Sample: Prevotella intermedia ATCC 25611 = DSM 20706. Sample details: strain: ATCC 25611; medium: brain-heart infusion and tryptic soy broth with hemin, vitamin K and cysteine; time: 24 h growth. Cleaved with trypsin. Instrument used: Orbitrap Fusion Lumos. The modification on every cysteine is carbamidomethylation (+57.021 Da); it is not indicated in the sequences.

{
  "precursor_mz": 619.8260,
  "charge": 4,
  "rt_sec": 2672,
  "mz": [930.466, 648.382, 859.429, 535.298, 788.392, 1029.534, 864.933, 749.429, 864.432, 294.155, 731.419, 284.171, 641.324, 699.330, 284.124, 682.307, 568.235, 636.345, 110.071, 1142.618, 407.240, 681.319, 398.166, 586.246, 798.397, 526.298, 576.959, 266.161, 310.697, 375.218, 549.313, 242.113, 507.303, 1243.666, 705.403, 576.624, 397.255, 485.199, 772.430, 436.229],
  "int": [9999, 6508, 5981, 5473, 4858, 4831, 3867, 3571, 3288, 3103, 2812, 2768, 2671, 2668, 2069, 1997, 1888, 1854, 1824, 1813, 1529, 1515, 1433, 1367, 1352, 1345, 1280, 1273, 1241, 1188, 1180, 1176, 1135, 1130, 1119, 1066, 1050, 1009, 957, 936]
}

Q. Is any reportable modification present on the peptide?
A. Negative.

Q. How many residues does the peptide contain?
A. 24 amino acid residues.

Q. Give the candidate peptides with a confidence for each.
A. VGHIGALTPADNSTLVAAFDELHK, probability 99%

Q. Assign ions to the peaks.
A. imm. H 110.071, a3 266.161, int. PAD 284.124, y2 284.171, b3 294.155, b8²⁺ 375.218, y3 397.255, int. PADN 398.166, b4 407.240, int. PADNS 485.199, a6 507.303, y4 526.298, b6 535.298, y16³⁺ 576.624, y16³⁺ M+1 576.959, int. PADNST 586.246, y5 641.324, b7 648.382, b8-H2O 731.419, b8 749.429, y6 788.392, y7 859.429, y16²⁺ 864.432, y16²⁺ M+1 864.933, y8 930.466, y9 1029.534, y10 1142.618, y11 1243.666

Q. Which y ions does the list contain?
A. y2, y3, y4, y5, y6, y7, y8, y9, y10, y11 and y16.

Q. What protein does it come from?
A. Aspartate aminotransferase (CTM58_07510, A0A2M8TVF4), residues 366 to 389 (not unique: other genes encoding it, 4).

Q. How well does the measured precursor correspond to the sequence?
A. The m/z calculates to 619.8262, so the error is -0.4 ppm.